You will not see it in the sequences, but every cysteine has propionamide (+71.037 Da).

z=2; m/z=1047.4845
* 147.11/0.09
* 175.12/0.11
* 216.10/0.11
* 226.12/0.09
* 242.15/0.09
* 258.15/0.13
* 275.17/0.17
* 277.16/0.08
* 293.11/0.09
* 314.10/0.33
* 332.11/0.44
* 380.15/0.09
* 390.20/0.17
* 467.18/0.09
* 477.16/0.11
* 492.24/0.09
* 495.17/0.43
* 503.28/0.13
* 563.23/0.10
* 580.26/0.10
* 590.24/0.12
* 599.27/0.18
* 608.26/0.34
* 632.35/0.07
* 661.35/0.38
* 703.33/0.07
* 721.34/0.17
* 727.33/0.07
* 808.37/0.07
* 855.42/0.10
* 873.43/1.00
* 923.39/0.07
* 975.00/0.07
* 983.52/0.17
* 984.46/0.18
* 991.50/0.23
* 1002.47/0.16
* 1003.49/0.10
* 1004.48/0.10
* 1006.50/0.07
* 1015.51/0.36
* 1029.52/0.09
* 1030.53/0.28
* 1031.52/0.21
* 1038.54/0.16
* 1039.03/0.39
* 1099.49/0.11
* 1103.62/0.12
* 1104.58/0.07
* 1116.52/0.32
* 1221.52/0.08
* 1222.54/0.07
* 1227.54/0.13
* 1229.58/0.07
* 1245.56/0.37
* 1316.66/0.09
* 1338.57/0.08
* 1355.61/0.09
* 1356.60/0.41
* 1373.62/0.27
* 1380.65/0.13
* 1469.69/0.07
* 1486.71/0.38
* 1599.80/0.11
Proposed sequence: DSEYLLQENEPDGTLDQK - firm
Modified residues: none
Chemical formula: C88H136N22O37
Mass error: +5.1 ppm
Explained intensity: 66%
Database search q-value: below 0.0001
Protein match: ATP-dependent DNA/RNA helicase DHX36 (DHX36, Q9H2U1)
Species: Homo sapiens
Order not shown by the fragments: D1-E3, P11-D12, G13-T14
Explained peaks: 873.43 y8, 332.11 b3, 495.17 b4, 1356.60 y12-NH3, 661.35 y6, 1486.71 y13, 1245.56 y11, 608.26 b5, 314.10 b3-H2O, 1116.52 y10, 1373.62 y12, 984.46 y9-H2O, 599.27 internal PDGTLD, 390.20 y3, 721.34 b6, 275.17 y2, 1002.47 y9, 258.15 y2-NH3, 503.28 y4, 590.24 b5-H2O, 1099.49 y10-NH3, 477.16 b4-H2O, 1599.80 y14, 580.26 a5, 855.42 y8-H2O, 467.18 a4, 380.15 internal SEY, 293.11 internal EY, 1355.61 y12-H2O, 147.11 y1, 242.15 internal LQ, 1221.52 b10, 277.16 internal YL, 703.33 b6-H2O, 1469.69 y13-NH3

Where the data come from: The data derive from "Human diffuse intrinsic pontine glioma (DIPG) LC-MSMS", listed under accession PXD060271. Species of origin: Homo sapiens. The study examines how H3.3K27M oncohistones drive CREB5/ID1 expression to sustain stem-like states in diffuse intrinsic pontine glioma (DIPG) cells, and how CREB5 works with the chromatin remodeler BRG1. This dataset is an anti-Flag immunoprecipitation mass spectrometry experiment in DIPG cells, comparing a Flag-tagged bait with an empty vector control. Digestion was done with trypsin. The mass spectrometer used was Q Exactive HF, with HCD as the fragmentation method.